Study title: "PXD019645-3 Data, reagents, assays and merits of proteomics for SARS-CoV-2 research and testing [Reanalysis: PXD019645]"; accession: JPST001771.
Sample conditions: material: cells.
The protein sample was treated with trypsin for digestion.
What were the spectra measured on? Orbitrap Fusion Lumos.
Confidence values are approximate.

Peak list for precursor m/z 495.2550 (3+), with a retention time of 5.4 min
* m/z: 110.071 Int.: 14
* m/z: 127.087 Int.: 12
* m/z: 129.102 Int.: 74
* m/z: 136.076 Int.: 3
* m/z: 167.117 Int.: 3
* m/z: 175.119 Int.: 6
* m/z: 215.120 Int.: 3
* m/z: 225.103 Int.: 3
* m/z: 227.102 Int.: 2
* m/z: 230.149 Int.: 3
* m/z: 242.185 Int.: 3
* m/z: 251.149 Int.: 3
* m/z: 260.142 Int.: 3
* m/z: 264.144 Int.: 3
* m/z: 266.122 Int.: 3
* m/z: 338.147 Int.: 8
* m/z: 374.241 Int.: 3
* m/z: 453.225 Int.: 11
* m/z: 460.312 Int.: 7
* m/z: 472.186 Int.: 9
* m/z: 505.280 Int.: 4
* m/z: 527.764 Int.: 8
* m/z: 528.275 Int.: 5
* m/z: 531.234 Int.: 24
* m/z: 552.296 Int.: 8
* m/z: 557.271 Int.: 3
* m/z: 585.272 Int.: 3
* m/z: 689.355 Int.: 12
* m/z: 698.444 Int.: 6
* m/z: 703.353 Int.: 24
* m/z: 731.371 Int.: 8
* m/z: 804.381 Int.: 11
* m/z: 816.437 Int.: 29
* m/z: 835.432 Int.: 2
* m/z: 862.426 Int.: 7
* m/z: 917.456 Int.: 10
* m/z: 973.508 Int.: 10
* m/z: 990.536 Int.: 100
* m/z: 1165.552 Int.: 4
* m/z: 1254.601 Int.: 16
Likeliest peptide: TKAEHLDHVMFR
ID confidence: very high, 99%
PTMs: none
Elemental formula: C65H102N20O18S
Monoisotopic mass: 1482.7402 Da
Mass error: +2.0 ppm
Matched intensity: 24%
Precursor neutral mass: 1482.743 Da
Fragment matches: {"immonium H": 110.071, "y1": 175.119, "b2": 230.149, "internal AEH": 338.147, "y3": 453.225, "y8²⁺": 527.764, "y4": 552.296, "y5": 689.355, "y6": 804.381, "y7": 917.456, "y9-H2O": 1165.552, "y10": 1254.601}